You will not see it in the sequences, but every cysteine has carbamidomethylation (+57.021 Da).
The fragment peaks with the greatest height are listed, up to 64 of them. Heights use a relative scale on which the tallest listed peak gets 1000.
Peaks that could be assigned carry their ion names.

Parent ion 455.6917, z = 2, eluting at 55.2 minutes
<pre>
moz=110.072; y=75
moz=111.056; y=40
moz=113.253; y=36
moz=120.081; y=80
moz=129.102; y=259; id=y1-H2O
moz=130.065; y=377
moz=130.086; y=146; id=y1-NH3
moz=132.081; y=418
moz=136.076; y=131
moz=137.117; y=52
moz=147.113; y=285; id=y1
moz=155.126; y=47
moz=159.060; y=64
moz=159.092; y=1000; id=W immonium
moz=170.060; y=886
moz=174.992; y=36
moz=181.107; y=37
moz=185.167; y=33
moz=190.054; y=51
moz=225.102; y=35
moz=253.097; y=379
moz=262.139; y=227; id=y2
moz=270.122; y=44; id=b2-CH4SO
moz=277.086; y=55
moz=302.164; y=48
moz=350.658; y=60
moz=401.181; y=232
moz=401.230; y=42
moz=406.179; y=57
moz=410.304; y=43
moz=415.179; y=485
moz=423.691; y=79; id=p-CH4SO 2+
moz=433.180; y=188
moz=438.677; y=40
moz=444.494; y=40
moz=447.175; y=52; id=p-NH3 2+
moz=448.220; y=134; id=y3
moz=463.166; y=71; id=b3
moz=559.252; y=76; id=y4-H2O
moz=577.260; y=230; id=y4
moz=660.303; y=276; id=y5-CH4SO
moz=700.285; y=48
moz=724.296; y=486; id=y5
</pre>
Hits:
* WM(ox)EWDK	99%
Precursor mass error: -0.3 ppm; Bond coverage: 5 of 5; Protein: Protein mono-ADP-ribosyltransferase PARP9 (PARP9, Q8IXQ6); Organism: Homo sapiens

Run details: The sample is from Homo sapiens. Proteins were cut into peptides with trypsin. The fragmentation method was HCD.